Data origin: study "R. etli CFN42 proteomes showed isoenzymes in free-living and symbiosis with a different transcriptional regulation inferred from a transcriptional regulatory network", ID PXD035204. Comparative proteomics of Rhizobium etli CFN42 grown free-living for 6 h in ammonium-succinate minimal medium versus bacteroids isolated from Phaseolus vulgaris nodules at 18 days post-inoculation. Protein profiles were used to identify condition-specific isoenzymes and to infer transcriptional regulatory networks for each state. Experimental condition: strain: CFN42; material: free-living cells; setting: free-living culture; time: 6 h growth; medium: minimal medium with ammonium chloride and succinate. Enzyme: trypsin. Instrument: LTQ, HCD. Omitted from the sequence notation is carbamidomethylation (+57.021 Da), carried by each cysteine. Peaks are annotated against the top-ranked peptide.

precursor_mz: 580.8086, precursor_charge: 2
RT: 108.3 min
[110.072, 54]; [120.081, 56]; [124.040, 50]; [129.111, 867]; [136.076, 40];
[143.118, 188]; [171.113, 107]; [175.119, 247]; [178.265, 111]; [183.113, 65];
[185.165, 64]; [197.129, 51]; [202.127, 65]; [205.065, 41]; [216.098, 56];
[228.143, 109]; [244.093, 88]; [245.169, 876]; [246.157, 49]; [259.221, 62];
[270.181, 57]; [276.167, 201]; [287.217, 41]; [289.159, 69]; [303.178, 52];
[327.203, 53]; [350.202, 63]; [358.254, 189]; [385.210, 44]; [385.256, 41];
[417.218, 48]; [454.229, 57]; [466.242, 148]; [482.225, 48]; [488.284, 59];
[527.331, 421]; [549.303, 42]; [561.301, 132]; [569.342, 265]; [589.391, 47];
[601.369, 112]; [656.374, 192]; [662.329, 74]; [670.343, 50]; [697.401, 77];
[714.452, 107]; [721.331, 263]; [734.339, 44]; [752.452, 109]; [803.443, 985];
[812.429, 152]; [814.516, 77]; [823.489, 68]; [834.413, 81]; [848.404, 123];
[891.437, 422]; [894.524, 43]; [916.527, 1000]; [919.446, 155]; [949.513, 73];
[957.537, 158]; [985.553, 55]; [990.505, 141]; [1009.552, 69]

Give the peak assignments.
175.119 [y1] | 276.167 [y2] | 561.301 [y5] | 721.331 [y6] | 834.413 [y7] | 891.437 [y8] | 990.505 [y9] | 171.113 [b2] | 270.181 [b3] | 327.203 [b4] | 143.118 [a2]

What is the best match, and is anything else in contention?
- GIVGLCGIDTR - 99%

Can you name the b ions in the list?
b2, b3 and b4.

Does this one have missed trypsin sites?
None.